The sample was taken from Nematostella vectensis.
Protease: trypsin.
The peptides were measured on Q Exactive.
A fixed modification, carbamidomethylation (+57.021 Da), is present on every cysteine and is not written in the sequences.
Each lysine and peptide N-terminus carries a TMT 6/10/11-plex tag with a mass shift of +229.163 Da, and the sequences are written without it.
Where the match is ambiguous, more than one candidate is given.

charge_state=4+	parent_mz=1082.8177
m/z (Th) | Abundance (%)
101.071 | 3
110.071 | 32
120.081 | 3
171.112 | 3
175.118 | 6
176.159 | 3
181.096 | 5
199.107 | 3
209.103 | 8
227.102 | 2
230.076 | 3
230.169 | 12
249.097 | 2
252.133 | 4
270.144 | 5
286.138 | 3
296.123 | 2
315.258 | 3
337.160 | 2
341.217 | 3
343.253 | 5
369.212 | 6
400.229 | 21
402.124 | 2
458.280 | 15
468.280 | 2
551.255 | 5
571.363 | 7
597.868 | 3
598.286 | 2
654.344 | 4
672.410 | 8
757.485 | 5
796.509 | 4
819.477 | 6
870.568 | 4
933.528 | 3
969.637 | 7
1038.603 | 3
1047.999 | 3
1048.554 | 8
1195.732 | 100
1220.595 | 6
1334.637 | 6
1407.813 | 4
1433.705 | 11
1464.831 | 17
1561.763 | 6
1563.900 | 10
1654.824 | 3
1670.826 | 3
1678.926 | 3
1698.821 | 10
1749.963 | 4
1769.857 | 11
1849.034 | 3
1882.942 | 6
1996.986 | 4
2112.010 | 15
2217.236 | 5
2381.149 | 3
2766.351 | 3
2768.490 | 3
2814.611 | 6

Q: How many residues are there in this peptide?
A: It has 37 residues.

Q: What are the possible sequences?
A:
#1 IDITFNDGDNVQHAINDPTAVVADVGPDPEVLKPGAR, probability 0.99

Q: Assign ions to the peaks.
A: y1 (175.118), y4 (400.229), y5 (757.485), y6 (870.568), y7 (969.637), y9 (1195.732), y11 (1407.813), y12 (1464.831), y13 (1563.900), y14 (1678.926), y15 (1749.963), y16 (1849.034), y20 (2217.236), b1 (343.253), b2 (458.280), b3 (571.363), b4 (672.410), b5 (819.477), b6 (933.528), b7 (1048.554), b9 (1220.595), b10 (1334.637), b11 (1433.705), b12 (1561.763), b13 (1698.821), b14 (1769.857), b15 (1882.942), b16 (1996.986), b17 (2112.010), b20 (2381.149), b17-17^2+ (1047.999), a1 (315.258), a13 (1670.826), internal AV (171.112), internal PT-18 (181.096), internal PT (199.107), internal HA (209.103), internal PE (227.102), internal ND (230.076), internal PTA-18 (252.133), internal PTA (270.144), internal VAD (286.138), internal QHA (337.160), internal AVVA (341.217), internal PTAV (369.212), internal NDGD (402.124), internal PTAVV (468.280), internal PEVLK (796.509), immonium Q (101.071), immonium H (110.071), immonium F (120.081), whole tag (230.169)

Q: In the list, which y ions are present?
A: y1, y4, y5, y6, y7, y9, y11, y12, y13, y14, y15, y16 and y20.